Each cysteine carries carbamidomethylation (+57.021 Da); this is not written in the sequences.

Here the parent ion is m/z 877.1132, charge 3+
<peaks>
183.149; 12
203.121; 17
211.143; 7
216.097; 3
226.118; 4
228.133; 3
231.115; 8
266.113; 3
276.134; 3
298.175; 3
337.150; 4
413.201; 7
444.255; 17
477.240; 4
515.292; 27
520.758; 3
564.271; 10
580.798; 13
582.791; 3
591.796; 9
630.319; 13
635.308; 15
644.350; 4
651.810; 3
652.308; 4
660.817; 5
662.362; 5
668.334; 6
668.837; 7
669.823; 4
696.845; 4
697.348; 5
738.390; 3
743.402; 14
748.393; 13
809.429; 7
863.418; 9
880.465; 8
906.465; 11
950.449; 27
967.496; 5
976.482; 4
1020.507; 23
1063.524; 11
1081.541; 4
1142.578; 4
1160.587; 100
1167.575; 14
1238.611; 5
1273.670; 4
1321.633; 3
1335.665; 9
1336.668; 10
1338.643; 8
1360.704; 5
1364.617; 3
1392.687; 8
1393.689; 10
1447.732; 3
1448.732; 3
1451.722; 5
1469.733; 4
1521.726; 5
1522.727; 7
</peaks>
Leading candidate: AAPAHTIFASNTSSLPISDIASSTNR (high, 99%)
Mods: none
Molecular formula: C112H181N33O40
Monoisotopic mass: 2628.3144 Da
Matched intensity: 53%
Backbone bonds with an ion: 15 of 25
From protein: 3-hydroxyacyl-CoA dehydrogenase (HADH, A0A671WSK9)
Observed mass: 2628.318 Da
Order taken from the database: A1-I7, P16-I17, S23-R26
Labelled peaks:
mz,ion
1160.587,y11
950.449,y9
635.308,y6
580.798,y11++
748.393,y7
183.149,int(LP-CO)
564.271,y5
591.796,b12++
863.418,y8
1338.643,b14-H2O
880.465,b9
413.201,int(PISD)
809.429,b8
211.143,int(LP)
967.496,b10
1360.704,y13
662.362,b7
1451.722,b15-H2O
1469.733,b15
477.240,y4
1081.541,b11
1273.670,y12
1142.578,y11-H2O
644.350,b7-H2O
669.823,b14-H2O++
582.791,b12-H2O++
216.097,int(NT)
1448.732,y14 isotope
1447.732,y14
298.175,int(SLP)
Likely also present: VMEGPAFNYLDAPATR (2+, m/z 876.42): b2 231.115, y4 444.255, y5 515.292, y6 630.319, y7 743.402, y8 906.465, y9 1020.507, y10 1167.575, y11 1238.611, y12 1335.665, y13 1392.687, y14 1521.726

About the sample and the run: The sample under study is from Sparus aurata. Proteolytic enzyme: trypsin. Measured on Q Exactive.